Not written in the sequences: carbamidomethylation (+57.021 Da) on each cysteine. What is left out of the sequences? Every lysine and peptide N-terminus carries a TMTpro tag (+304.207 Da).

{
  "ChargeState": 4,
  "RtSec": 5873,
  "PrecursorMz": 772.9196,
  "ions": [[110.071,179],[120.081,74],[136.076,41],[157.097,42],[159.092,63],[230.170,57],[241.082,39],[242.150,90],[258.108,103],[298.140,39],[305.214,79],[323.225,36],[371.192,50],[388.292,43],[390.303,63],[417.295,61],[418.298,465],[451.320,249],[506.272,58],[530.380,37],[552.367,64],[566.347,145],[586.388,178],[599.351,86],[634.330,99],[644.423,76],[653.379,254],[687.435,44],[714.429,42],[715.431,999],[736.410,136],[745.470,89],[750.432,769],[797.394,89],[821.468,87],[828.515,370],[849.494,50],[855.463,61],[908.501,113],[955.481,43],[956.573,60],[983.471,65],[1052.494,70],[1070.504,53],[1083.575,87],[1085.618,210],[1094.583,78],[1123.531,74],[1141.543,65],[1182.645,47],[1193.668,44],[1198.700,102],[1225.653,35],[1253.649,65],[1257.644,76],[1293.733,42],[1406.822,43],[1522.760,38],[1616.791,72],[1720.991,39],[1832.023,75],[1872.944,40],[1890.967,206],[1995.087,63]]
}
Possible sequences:
* LPAELQELPGLTHQYWSAPSDK	99%
Modified residues: only the fixed ones
Elemental formula: C129[13C]14H220N30[15N]4O41
Theoretical neutral mass: 3087.6526 Da
Intensity explained: 75%
Cleavages seen: 16 of 21
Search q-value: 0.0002
Taxon: Rattus norvegicus
Peak identities:
715.43 → b4+
750.43 → y4+
418.30 → b1+
828.52 → b5+
653.38 → y3+
451.32 → y1+
1085.62 → b7+
1890.97 → y14+
110.07 → H immonium
586.39 → b3+
566.35 → y2+
908.50 → y6+
258.11 → internal QE
1198.70 → b8+
634.33 → internal PGLTHQ
242.15 → internal LQ
821.47 → y5+
305.21 → cleaved tag
1094.58 → y7+
1257.64 → y8+
1832.02 → b14+
1253.65 → b20-NH3++
1995.09 → b15+
390.30 → a1+
159.09 → W immonium
956.57 → b6+
506.27 → internal PGLTH
371.19 → internal ELQ
687.44 → a4+
136.08 → Y immonium
1872.94 → y14-H2O+
298.14 → internal PAE
1522.76 → y10+

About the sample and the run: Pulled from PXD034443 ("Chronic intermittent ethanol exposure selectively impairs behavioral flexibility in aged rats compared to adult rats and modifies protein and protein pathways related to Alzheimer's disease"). The sample was obtained from Rattus norvegicus. Sample details: material: hippocampus; time: young adult (8 weeks old at start); tmt mix: ethanol gavage and water gavage rats; fraction: 7. The sample was digested using trypsin. The instrument was Q Exactive HF.